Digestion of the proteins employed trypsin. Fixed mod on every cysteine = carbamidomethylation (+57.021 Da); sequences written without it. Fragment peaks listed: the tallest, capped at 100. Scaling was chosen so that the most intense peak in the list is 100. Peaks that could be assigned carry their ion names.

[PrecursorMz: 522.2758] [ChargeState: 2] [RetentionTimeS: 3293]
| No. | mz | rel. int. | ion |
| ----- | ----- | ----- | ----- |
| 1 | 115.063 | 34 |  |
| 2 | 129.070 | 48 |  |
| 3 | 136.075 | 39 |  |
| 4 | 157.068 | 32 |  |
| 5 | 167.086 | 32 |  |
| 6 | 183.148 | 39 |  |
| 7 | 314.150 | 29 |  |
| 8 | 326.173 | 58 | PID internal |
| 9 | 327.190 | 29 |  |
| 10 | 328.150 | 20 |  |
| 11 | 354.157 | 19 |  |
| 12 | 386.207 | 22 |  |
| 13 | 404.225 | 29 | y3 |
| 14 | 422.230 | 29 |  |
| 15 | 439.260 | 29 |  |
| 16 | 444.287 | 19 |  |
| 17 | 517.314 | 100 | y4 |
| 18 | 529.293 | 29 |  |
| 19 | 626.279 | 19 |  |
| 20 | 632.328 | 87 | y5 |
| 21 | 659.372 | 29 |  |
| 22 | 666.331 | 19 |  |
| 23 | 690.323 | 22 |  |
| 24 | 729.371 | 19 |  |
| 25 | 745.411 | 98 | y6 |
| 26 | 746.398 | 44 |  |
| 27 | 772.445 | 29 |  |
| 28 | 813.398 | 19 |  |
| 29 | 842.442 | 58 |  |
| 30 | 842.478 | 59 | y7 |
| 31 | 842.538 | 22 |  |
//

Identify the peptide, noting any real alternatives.
NSPIDIQTR (prob. 99%)

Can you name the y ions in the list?
y3, y4, y5, y6 and y7.